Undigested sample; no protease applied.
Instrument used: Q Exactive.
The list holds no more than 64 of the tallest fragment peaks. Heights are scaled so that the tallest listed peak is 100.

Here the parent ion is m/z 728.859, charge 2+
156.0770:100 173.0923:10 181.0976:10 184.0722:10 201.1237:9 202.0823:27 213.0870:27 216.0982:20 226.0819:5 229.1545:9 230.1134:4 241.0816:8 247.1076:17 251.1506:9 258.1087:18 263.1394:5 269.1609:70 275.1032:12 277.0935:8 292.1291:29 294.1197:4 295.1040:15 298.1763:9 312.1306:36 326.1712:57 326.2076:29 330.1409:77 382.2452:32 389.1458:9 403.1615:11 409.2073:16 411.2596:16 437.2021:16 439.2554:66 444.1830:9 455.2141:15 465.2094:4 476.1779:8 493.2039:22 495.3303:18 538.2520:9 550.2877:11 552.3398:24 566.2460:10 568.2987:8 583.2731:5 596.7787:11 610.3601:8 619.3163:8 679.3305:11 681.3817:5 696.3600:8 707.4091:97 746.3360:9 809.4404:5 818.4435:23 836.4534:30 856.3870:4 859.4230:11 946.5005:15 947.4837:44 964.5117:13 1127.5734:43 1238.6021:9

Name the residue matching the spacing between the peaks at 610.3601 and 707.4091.
The spacing comes out at 97.0490. That corresponds to proline (P), residue mass 97.0528.

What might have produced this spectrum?
NSQYQEPDIIIH (99%)

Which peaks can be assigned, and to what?
y1 at 156.0770, y2 at 269.1609, y3 at 382.2452, y4 at 495.3303, y5 at 610.3601, y6 at 707.4091, y7 at 836.4534, y8 at 964.5117, y9 at 1127.5734, b2 at 202.0823, b3 at 330.1409, b4 at 493.2039, y2-H2O at 251.1506, y7-H2O at 818.4435, y8-H2O at 946.5005, y8-NH3 at 947.4837, y10-NH3 at 1238.6021, y10-H2O^2+ at 619.3163, b2-H2O at 184.0722, b3-H2O at 312.1306, b4-NH3 at 476.1779, a4 at 465.2094, int(PD) at 213.0870, int(SQ) at 216.0982, int(QE-CO) at 230.1134, int(QE) at 258.1087, int(QY) at 292.1291, int(PDI) at 326.1712, int(PDII) at 439.2554, int(EPDI) at 455.2141, int(PDIII) at 552.3398

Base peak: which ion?
m/z 156.0770 is identified as y1, representing the last residue (H), charge 1+.